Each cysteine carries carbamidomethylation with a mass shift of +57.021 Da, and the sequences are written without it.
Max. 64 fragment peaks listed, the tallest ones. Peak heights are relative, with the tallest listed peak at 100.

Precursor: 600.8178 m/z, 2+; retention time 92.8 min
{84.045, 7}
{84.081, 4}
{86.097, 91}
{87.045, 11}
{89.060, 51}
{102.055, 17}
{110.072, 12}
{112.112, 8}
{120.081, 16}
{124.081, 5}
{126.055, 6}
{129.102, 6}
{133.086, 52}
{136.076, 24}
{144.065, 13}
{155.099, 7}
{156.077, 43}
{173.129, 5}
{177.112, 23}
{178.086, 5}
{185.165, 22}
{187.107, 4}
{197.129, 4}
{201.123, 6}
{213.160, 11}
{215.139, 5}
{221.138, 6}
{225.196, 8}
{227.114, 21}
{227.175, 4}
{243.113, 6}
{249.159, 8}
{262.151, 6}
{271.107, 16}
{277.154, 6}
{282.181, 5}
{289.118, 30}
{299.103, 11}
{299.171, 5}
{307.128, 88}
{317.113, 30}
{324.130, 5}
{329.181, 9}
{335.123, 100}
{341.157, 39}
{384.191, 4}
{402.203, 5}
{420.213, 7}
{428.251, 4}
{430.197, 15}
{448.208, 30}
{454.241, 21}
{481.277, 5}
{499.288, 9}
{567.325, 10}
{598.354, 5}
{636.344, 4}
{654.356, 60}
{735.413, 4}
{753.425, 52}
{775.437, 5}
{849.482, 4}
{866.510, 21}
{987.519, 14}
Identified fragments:
imm E-H2O 84.045
imm L/I 86.097
imm E 102.055
imm H 110.072
imm Y 136.076
a1+ 144.065
y1+ 156.077
internal SL-CO 173.129
internal LV-CO 185.165
internal VS 187.107
internal SL 201.123
internal LV 213.160
y2+ 227.114
internal LI 227.175
internal YL-CO 249.159
internal YL 277.154
internal INA 299.171
a2+ 307.128
b2-H2O+ 317.113
y3-NH3+ 324.130
b2+ 335.123
y3+ 341.157
a3+ 420.213
internal SLIN 428.251
b3-H2O+ 430.197
b3+ 448.208
y4+ 454.241
y5+ 567.325
y6-H2O+ 636.344
y6+ 654.356
y7-H2O+ 735.413
y7+ 753.425
y8-NH3+ 849.482
y8+ 866.510
Ranking:
#1 (ac)-EYLVSLINAH [near certain]
Molecular formula: C55H85N13O17; Precursor error: +2.0 ppm; Share of listed intensity explained: 70%; From protein: E3 ubiquitin-protein ligase RNF31 (RNF31, Q96EP0); Species: Homo sapiens; Precursor neutral mass: 1199.621 Da

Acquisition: Sample from Homo sapiens. Spectra were acquired by HCD fragmentation.